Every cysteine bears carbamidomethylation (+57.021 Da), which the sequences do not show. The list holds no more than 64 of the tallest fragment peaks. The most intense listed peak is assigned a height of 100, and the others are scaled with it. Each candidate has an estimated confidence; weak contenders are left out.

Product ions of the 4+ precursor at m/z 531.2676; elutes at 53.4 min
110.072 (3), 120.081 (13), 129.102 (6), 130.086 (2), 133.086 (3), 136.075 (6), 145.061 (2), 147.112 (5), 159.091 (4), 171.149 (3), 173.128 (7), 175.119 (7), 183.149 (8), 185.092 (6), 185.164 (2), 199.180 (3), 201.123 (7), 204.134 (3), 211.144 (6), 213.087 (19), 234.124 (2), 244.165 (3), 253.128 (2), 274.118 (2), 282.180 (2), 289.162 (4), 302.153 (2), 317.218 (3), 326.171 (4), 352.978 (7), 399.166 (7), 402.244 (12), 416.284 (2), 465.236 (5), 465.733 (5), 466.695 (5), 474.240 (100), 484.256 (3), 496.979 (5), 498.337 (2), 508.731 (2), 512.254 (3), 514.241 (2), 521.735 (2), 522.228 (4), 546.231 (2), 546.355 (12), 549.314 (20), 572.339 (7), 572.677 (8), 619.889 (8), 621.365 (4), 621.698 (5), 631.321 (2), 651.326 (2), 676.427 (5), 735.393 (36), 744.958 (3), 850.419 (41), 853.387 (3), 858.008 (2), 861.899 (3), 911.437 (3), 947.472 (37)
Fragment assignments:
m/z 120.081: imm. F
m/z 136.075: imm. Y
m/z 159.091: imm. W
m/z 175.119: y1
m/z 183.149: int. IP-CO
m/z 185.092: int. PD-CO
m/z 211.144: int. IP
m/z 213.087: int. PD
m/z 289.162: y2
m/z 326.171: int. IPD
m/z 399.166: int. PDW
m/z 402.244: y3
m/z 465.236: y7-H2O^2
m/z 474.240: y7^2
m/z 546.231: int. PDWF
m/z 549.314: y4
m/z 735.393: y5
m/z 850.419: y6
m/z 947.472: y7
Match: M(+15.99)QNPRQYKIPDWFLNR [90%]
Chemical formula: C96H144N28O25S
Precursor error: -7.8 ppm
From protein: Small ribosomal subunit protein uS13 (RPS18, P62269)
Protein positions: 71-86
Neutral mass: 2121.041 Da
Stretches of unproven order: M1-I9

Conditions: Source organism: Homo sapiens. Ions fragmented via HCD.